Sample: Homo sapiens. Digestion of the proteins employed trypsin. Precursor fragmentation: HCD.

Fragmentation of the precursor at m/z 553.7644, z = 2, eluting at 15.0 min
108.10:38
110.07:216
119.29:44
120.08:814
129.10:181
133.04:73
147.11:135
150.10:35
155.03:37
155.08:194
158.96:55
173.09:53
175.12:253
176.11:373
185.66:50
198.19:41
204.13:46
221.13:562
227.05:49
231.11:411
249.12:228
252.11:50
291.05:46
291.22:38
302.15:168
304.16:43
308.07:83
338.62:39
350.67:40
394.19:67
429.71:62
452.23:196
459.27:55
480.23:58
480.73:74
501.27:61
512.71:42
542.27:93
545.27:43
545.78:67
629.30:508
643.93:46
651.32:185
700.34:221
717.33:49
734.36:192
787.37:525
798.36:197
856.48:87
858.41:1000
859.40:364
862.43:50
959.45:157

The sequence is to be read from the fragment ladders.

The 2+ precursor ion, m/z 553.7644, has neutral mass 1105.514 Da.

Starting from water plus a proton (19.018), the y series reads from the C-terminus:
y1 175.12: +156.10 = R
y2 304.16: +129.04 = E
y4 542.27: +238.11 = tentatively H + T, order unknown
y5 629.30: +87.03 = S
y6 700.34: +71.04 = A
y7 787.37: +87.03 = S
y8 858.41: +71.04 = A
y9 959.45: +101.04 = T
Going from the last y ion to the whole peptide (MH+): 147.07 = F

So far the sequence reads FTASAS(238.11 Da)ER, with masses in place of the unread parts.

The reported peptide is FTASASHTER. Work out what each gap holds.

238.11 Da is HT, whose residues add up to 238.107.
Its calculated mass is 1105.515 Da, and the precursor gives 1105.514.

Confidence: very strong, 99%
Matched peaks:
- 175.12: y1
- 304.16: y2
- 542.27: y4
- 629.30: y5
- 700.34: y6
- 350.67: y6++
- 787.37: y7
- 394.19: y7++
- 858.41: y8
- 429.71: y8++
- 959.45: y9
- 480.23: y9++
- 249.12: b2
- 231.11: b2-H2O
- 302.15: b3-H2O
- 221.13: a2
- 155.08: TA-H2O internal
- 173.09: TA internal
- 110.07: H immonium
- 120.08: F immonium